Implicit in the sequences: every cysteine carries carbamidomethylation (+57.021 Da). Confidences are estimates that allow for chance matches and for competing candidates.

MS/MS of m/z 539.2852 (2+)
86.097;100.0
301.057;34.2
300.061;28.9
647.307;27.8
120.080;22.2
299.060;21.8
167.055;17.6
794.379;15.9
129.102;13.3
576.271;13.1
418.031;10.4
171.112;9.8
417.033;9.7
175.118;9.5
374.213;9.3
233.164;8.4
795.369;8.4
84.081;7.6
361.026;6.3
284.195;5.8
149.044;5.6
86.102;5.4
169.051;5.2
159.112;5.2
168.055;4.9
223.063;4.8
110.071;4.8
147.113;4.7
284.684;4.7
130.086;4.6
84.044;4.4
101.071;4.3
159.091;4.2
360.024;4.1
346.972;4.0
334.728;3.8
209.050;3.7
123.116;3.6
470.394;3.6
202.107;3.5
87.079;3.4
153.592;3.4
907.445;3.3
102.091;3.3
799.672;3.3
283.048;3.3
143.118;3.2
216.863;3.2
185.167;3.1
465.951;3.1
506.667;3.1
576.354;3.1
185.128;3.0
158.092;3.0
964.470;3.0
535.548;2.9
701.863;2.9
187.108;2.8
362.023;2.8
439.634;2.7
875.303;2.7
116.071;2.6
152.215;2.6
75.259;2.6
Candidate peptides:
1. LGLFASDQAR 99%
PTMs: none; Formula: C47H76N14O15; Error: -5.2 ppm; Explained intensity: 42%; Cleavages seen: 6 of 9; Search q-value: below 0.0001
Fragment assignments:
- 84.044: imm. Q-NH3
- 86.097: imm. L/I
- 101.071: imm. Q
- 120.080: imm. F
- 143.118: a2
- 158.092: y1-NH3
- 171.112: b2
- 175.118: y1
- 284.195: b3
- 374.213: y3
- 576.271: y5
- 647.307: y6
- 794.379: y7

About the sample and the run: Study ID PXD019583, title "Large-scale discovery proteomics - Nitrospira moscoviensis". The analysed material came from Nitrospira moscoviensis. The sample: run type: fraction series; strain: M-1; genome: NZ_CP011801.1; material: cells; medium: NOB mineral salts medium with nitrite; setting: membrane bioreactor, steady state; extract: soluble protein fraction, high pH reversed-phase fractionated; fraction: high pH fraction 8. The protease used was trypsin. Instrument | Q Exactive.